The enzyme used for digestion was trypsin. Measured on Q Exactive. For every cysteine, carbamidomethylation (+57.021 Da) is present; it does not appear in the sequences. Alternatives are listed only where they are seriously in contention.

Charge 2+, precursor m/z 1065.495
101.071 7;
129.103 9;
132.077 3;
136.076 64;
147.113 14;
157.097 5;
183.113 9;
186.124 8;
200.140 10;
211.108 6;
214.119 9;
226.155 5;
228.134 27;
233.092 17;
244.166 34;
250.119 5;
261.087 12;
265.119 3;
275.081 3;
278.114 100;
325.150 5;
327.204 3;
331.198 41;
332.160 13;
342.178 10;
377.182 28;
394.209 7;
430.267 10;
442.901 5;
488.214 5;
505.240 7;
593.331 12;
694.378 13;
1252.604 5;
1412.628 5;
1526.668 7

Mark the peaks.
147.113 = y1 +K; 244.166 = y2 +P; 331.198 = y3 +S; 430.267 = y4 +V; 593.331 = y5 +Y; 694.378 = y6 +T; 1252.604 = y11; 1412.628 = y12 +C; 1526.668 = y13 +N; 278.114 = b2 +YN; 377.182 = b3 +V; 505.240 = b4 +Q; 129.103 = y1-H2O; 226.155 = y2-H2O; 261.087 = b2-NH3; 488.214 = b4-NH3; 250.119 = a2; 186.124 = int NV-CO; 200.140 = int VQ-CO; 214.119 = int NV; 228.134 = int VQ; 265.119 = int TY; 275.081 = int NC; 327.204 = int VQV; 342.178 = int NVQ; 101.071 = Imm-Q; 136.076 = Imm-Y

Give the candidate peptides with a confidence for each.
* YNVQVNCDDNTITYVSPK (confidence 99%)

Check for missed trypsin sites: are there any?
No.

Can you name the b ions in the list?
b2, b3 and b4.

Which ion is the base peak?
m/z 278.114 is identified as b2, representing the first 2 residues (YN), charge 1+.

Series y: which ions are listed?
y1, y2, y3, y4, y5, y6, y11, y12 and y13.